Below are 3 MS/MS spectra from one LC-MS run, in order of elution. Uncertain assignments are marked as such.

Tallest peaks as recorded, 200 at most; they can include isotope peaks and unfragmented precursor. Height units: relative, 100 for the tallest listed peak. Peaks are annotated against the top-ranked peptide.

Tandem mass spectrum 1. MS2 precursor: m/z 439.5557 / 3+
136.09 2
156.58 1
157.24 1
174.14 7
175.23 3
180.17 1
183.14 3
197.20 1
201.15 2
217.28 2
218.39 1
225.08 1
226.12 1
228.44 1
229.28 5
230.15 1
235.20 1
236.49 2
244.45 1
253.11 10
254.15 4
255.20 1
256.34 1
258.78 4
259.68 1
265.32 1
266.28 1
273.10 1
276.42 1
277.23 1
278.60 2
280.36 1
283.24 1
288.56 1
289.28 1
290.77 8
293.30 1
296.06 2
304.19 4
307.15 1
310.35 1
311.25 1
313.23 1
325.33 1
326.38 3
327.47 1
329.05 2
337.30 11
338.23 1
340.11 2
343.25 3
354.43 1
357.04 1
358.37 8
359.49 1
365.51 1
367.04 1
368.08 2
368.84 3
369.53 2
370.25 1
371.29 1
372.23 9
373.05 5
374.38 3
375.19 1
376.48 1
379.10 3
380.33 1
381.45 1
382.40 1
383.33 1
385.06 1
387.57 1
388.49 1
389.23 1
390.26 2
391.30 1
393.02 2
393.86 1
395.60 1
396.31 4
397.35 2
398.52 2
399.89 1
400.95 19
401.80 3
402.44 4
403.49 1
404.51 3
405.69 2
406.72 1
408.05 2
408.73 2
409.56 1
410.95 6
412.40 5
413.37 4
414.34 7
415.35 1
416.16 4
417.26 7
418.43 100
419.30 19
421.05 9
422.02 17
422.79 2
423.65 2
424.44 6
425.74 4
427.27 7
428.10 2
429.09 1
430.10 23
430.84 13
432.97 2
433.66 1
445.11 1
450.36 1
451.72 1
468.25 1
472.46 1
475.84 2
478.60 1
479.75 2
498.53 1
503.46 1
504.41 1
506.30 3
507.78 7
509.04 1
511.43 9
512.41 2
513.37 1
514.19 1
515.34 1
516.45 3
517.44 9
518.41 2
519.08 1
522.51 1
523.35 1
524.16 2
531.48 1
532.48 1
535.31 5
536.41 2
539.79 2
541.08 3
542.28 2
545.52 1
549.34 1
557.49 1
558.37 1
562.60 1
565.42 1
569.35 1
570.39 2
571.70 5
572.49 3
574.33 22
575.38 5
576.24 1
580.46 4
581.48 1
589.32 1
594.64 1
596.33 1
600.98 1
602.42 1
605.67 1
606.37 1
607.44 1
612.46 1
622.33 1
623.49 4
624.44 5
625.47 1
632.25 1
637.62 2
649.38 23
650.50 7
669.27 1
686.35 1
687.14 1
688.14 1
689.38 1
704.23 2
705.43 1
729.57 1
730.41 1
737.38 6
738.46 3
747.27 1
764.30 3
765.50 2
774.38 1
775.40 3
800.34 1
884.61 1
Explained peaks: 136.09 [imm(Y)]; 304.19 [y2]; 372.23 [b5++]; 400.95 [b6++]; 418.43 [y3]; 419.30 [y3 M+1]; 511.43 [y8++]; 517.44 [y4]; 518.41 [y4 M+1]; 574.33 [y5]; 575.38 [y5 M+1]; 737.38 [y6]; 738.46 [y6 M+1]
Ranked matches: {"(+26)-LRHM(ox)YGVNER": "medium"}

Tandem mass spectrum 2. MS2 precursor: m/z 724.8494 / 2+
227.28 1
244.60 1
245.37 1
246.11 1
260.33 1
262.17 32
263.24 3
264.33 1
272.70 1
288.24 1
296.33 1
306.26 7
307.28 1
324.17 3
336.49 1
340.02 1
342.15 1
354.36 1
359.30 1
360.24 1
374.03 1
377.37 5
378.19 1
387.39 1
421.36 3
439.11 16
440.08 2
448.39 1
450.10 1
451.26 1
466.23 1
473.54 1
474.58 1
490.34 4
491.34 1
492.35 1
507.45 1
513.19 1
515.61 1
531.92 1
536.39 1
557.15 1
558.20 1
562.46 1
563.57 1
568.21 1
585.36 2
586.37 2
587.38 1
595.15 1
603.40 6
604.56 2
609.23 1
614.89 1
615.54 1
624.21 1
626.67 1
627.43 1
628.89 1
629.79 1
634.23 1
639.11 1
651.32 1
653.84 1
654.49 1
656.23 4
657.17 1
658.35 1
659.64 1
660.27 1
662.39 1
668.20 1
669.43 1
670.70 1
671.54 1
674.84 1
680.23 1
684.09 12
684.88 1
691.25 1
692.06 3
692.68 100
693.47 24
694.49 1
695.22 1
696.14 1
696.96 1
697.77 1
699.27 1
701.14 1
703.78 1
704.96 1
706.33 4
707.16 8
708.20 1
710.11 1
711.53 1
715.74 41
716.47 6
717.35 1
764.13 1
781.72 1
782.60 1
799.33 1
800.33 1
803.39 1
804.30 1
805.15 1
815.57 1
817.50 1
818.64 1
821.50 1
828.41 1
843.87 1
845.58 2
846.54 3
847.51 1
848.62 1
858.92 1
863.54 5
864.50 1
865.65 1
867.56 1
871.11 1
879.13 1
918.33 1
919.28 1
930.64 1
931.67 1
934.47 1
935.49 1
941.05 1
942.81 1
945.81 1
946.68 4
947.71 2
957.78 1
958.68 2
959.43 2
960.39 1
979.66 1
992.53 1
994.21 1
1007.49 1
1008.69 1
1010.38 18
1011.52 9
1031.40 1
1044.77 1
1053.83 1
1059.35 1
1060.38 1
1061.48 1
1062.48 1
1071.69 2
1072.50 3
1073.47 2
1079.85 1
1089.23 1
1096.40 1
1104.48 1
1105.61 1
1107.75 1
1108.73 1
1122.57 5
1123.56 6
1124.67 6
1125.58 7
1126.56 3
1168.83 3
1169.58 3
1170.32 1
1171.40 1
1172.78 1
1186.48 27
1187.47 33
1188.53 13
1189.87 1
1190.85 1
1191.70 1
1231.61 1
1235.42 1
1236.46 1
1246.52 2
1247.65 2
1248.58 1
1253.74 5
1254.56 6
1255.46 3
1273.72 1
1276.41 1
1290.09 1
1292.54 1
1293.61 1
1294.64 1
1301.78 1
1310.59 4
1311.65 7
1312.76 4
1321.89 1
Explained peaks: 262.17 [y2]; 306.26 [b3-H2O]; 324.17 [b3]; 377.37 [y3]; 378.19 [y3 M+1]; 421.36 [b4-H2O]; 439.11 [b4]; 440.08 [b4 M+1]; 490.34 [y4]; 491.34 [y4 M+1]; 603.40 [y5]; 604.56 [y5 M+1]; 715.74 [precursor-H2O++]; 863.54 [y7]; 864.50 [y7 M+1]; 1010.38 [y8]; 1011.52 [y8 M+1]; 1072.50 [b9]; 1073.47 [b9 M+1]; 1125.58 [y9]; 1126.56 [y9 M+1]; 1169.58 [b10-H2O]; 1187.47 [b10]; 1188.53 [b10 M+1]; 1254.56 [y10]; 1255.46 [y10 M+1]; 1311.65 [y11]; 1312.76 [y11 M+1]
Ranked matches: {"HGEN(deam)FM(ox)ILLDSR": "fairly high"}
Molecular formula: C62H97N17O21S; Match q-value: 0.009

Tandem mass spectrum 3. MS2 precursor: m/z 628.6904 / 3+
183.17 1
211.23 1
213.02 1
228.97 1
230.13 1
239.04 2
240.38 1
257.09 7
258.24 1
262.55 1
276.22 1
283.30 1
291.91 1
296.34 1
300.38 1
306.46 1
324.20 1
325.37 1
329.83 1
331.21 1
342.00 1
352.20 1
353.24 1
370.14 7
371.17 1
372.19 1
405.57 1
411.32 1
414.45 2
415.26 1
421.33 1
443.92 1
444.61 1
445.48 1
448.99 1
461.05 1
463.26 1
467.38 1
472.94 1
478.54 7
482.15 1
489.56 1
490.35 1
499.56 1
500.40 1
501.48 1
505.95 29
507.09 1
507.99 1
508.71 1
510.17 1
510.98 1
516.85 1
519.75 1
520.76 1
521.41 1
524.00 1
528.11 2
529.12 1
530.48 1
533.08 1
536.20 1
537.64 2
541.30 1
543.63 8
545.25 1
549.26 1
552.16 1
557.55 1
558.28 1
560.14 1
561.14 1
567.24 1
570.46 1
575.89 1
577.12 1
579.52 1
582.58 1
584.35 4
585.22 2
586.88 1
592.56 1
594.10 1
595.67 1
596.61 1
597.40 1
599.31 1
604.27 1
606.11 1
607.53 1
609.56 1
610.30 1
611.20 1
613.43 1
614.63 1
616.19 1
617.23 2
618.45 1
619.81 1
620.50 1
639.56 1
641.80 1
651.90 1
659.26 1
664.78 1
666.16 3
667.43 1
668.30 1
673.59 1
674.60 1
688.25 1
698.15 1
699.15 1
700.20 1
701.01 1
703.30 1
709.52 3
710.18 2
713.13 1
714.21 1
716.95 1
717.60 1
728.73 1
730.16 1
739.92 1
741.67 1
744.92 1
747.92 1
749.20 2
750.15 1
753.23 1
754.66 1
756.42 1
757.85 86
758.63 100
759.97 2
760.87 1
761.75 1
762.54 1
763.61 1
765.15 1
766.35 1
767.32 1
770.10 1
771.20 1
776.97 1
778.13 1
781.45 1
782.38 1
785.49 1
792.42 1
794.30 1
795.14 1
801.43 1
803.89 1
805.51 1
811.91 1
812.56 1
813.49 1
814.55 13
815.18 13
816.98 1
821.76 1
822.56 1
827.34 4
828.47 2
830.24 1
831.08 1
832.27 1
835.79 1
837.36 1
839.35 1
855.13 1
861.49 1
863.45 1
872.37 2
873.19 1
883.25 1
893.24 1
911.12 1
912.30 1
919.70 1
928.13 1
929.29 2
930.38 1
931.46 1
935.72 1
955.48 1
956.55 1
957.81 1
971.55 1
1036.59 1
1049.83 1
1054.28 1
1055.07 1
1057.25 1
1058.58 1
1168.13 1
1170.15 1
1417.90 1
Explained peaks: 370.14 [b3]; 371.17 [b3 M+1]; 414.45 [y8++]; 478.54 [y9++]; 505.95 [y14+++]; 543.63 [y15+++]; 584.35 [y11++]; 666.16 [y12++]; 709.52 [y13++]; 757.85 [y14++]; 814.55 [y15++]; 827.34 [y8]; 828.47 [y8 M+1]; 872.37 [y16++]; 929.29 [b8]; 930.38 [b8 M+1]
Ranked matches: {"(ac)-VDIPSYLVKPGQTIGVR": "fairly high"}
Molecular formula: C86H142N22O25; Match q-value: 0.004

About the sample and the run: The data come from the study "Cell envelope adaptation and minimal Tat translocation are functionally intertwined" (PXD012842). This sample is of Bacillus subtilis subsp. subtilis origin. The study asks whether the minimal Tat translocase TatAyCy of Bacillus subtilis recruits additional cellular proteins. TatAyCy was purified by affinity chromatography and gel filtration, and co-purified proteins in a gel band were identified by mass spectrometry. Protease used: trypsin. Recorded with CID fragmentation (instrument: LTQ Orbitrap). Fragments were measured at unit resolution, so match them within 0.5 m/z.